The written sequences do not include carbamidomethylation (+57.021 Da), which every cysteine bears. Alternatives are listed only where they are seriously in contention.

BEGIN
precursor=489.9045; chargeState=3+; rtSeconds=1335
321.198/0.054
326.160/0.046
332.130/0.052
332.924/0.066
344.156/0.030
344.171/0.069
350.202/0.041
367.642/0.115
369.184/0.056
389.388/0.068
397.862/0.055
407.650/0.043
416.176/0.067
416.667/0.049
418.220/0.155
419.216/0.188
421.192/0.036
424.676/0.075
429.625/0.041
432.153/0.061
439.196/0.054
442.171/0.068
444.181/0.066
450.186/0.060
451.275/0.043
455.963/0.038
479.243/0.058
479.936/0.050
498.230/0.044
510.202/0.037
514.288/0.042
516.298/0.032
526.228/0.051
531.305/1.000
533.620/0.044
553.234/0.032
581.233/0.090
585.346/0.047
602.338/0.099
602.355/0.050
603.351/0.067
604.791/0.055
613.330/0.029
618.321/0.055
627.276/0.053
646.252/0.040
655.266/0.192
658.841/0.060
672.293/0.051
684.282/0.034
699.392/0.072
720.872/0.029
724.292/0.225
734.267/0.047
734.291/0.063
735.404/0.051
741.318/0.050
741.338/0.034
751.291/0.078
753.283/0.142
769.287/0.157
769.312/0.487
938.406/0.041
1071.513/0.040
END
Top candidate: STAHEENPALGWR (0.99)
Share of listed intensity explained: 47%
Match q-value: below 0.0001
Protein match: phosphoenolpyruvate--protein phosphotransferase (ptsP, Q57B21)
Organism: Brucella abortus
Observed mass: 1466.692 Da
Residues the ladder does not order: S1-A3, G11-R13
Identified fragments:
y2-NH3: 344.171
y6 2+: 350.202
y3: 418.220
b8-H2O 2+: 424.676
int. TAHE: 439.196
a5: 498.230
b5: 526.228
y4: 531.305
y5: 602.338
y10 2+: 604.791
a6: 627.276
b6: 655.266
y6: 699.392
a7: 741.318
b7-H2O: 751.291
b7: 769.312
y9: 1071.513

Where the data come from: The sample is from Brucella abortus. The proteins underwent trypsin digestion. The measurements were made on timsTOF Pro.